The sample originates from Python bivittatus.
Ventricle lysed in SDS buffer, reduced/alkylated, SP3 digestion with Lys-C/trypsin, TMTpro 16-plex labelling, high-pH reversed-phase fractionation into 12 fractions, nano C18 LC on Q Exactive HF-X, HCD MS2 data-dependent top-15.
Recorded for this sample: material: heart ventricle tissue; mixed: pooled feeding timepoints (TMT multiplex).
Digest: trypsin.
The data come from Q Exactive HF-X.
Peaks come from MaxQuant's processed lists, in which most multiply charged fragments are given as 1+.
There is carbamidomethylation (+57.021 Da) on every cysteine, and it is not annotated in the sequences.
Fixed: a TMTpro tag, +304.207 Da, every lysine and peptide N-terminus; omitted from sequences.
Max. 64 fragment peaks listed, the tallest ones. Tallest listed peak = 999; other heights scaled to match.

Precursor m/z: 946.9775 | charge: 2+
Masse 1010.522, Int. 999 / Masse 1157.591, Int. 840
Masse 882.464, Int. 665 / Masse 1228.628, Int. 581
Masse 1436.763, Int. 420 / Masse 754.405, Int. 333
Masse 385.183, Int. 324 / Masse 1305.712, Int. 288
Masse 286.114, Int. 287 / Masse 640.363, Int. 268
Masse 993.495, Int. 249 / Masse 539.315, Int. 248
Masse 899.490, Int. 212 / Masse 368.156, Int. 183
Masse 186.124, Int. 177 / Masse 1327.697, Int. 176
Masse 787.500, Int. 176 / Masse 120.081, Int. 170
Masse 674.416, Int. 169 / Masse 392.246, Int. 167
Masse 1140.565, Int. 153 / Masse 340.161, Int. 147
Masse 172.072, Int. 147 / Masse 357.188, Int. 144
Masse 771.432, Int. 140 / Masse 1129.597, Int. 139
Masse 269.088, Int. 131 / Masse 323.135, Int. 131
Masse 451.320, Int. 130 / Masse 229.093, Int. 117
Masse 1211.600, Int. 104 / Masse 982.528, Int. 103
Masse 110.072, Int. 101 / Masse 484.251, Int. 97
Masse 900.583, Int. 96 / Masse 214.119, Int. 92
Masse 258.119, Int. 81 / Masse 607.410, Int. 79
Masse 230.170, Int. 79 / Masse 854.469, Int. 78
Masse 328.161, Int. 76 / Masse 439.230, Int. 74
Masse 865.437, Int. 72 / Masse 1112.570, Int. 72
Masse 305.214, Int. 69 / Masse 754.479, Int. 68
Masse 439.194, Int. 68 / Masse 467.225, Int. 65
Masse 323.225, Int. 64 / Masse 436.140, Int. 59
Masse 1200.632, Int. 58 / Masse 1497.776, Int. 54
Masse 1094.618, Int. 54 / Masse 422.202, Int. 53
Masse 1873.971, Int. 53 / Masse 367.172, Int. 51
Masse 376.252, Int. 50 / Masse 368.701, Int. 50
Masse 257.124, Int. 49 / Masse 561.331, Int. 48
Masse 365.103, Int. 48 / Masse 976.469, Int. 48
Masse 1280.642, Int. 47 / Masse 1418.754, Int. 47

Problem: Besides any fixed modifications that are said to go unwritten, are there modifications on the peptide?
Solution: No modification to report.

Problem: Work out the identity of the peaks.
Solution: b1 (392.246), b2 (539.315), b3 (640.363), b4 (754.405), b5 (882.464), b6 (1010.522), b7 (1157.591), b8 (1228.628), b9 (1327.697), b5-NH3 (865.437), b6-NH3 (993.495), b7-NH3 (1140.565), b8-NH3 (1211.600), a5 (854.469), a6 (982.528), a7 (1129.597), a8 (1200.632), internal GN (172.072), internal NV-CO (186.124), internal NV (214.119), internal NN (229.093), internal QQ (257.124), internal GNN (286.114), internal NNV (328.161), internal VGNN (385.183), imm(F) (120.081), intact tag (305.214)

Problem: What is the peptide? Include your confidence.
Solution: SFTNQQFAVGNNVY
Assignment confidence: very high, 99%